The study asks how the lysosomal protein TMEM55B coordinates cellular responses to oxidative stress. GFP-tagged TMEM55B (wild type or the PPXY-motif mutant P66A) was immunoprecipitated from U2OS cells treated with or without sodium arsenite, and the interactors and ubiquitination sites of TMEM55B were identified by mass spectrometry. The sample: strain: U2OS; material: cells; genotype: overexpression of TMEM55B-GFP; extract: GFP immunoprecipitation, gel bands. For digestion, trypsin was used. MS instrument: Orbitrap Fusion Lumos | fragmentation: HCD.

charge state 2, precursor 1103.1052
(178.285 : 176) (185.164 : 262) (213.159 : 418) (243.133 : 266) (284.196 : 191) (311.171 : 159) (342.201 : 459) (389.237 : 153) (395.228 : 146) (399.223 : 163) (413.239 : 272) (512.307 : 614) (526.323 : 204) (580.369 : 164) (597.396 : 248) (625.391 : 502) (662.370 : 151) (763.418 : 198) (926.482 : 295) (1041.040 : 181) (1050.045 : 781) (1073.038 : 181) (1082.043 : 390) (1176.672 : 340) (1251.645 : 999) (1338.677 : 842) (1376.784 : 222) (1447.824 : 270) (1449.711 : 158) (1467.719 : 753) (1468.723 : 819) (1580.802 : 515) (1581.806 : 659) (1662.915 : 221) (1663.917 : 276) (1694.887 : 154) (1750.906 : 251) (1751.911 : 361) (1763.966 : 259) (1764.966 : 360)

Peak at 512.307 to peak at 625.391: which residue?
The observed gap, 113.084, agrees with the residue mass of leucine or isoleucine (L/I), 113.084.

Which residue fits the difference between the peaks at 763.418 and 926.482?
Gap of 163.064 observed, consistent with residue mass 163.063 for tyrosine (Y).

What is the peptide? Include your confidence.
VIELGLLESPDIYTSSVLEK, fairly high

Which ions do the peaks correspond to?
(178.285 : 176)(unknown) (185.164 : 262)(a2) (213.159 : 418)(b2) (243.133 : 266)(int. IE) (284.196 : 191)(int. LGL) (311.171 : 159)(unknown) (342.201 : 459)(b3) (389.237 : 153)(y3) (395.228 : 146)(unknown) (399.223 : 163)(unknown) (413.239 : 272)(int. IELG) (512.307 : 614)(b5) (526.323 : 204)(unknown) (580.369 : 164)(unknown) (597.396 : 248)(a6) (625.391 : 502)(b6) (662.370 : 151)(y6) (763.418 : 198)(y7) (926.482 : 295)(y8) (1041.040 : 181)(unknown) (1050.045 : 781)(unknown) (1073.038 : 181)(unknown) (1082.043 : 390)(unknown) (1176.672 : 340)(unknown) (1251.645 : 999)(y11) (1338.677 : 842)(y12) (1376.784 : 222)(unknown) (1447.824 : 270)(unknown) (1449.711 : 158)(y13-H2O) (1467.719 : 753)(y13) (1468.723 : 819)(y13 13C) (1580.802 : 515)(y14) (1581.806 : 659)(y14 13C) (1662.915 : 221)(unknown) (1663.917 : 276)(unknown) (1694.887 : 154)(unknown) (1750.906 : 251)(y16) (1751.911 : 361)(y16 13C) (1763.966 : 259)(unknown) (1764.966 : 360)(unknown)

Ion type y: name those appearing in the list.
y3, y6, y7, y8, y11, y12, y13, y14 and y16.

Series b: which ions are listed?
b2, b3, b5 and b6.

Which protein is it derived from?
Probable helicase senataxin (SETX, Q7Z333), residues 199 to 218.